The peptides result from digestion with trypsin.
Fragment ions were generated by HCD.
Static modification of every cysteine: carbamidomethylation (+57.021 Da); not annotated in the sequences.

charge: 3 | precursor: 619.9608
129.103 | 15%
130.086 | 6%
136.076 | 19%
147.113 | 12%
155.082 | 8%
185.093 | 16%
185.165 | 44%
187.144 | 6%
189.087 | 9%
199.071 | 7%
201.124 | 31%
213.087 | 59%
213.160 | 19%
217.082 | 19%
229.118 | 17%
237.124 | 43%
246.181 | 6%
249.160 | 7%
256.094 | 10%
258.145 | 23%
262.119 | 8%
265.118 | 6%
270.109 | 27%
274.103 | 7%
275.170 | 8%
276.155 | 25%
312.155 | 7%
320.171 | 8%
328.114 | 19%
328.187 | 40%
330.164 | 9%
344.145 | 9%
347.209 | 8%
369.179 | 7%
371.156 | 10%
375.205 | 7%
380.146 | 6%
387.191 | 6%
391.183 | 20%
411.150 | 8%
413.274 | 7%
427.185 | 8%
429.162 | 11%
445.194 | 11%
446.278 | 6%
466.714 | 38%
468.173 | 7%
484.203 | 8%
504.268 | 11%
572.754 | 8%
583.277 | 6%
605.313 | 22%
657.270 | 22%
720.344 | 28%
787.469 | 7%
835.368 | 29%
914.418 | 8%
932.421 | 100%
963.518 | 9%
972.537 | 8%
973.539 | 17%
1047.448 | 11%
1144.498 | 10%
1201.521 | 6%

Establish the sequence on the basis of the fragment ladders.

Converting the precursor at m/z 619.9608 (3+) to neutral mass gives 1856.861 Da.

Reading the y ions from the C-terminus, with water plus a proton (19.018) as the start:
y1 147.113: +128.095 = K
y2 276.155: +129.042 = E
y3 391.183: +115.028 = D
y4 504.268: +113.085 = L/I
y5 605.313: +101.045 = T
y6 720.344: +115.031 = D
y7 835.368: +115.024 = D
y8 932.421: +97.053 = P
y9 1047.448: +115.027 = D
y10 1144.498: +97.050 = P
y11 1201.521: +57.023 = G
Mass difference, last y ion to MH+: 656.35 = a stretch of undetermined residues

b series, reading in from the N-terminus, initial value a proton (1.007):
b2 213.160: +212.153 = maybe L/I + V; order not shown
b3 328.187: +115.027 = D

Given the precursor mass, the b ion at 328.187 and the y ion at 1201.521 break bonds that are 329.17 apart: a stretch of undetermined residues

Together the steps give [212.153]D[329.17]GPDPDDTLDEK, with each open stretch written as its mass. Read L as L or I.

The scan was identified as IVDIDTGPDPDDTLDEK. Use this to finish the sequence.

IV weighs 212.152, for the gap of 212.153.
IDT weighs 329.159, for the gap of 329.17.
Whole peptide: calculated 1856.853 Da, measured 1856.861.

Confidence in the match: confident
Matched peaks:
129.103  y1-H2O
130.086  y1-NH3
147.113  y1
155.082  int. GP
185.093  int. PD-CO
185.165  a2
189.087  int. DT-CO
199.071  int. DT-H2O
201.124  int. DI-CO
213.087  int. PD
213.160  b2
217.082  int. DT
229.118  int. DI
256.094  int. DTG-H2O
258.145  y2-H2O
270.109  int. GPD
274.103  int. DTG
276.155  y2
312.155  int. IDT-H2O
328.114  int. DPD
328.187  b3
330.164  int. IDT
344.145  int. DID
371.156  int. DTGP
391.183  y3
429.162  int. PDDT
445.194  int. DIDT
466.714  y8++
504.268  y4
572.754  y10++
605.313  y5
657.270  int. PDDTLD
720.344  y6
835.368  y7
914.418  y8-H2O
932.421  y8
1047.448  y9
1144.498  y10
1201.521  y11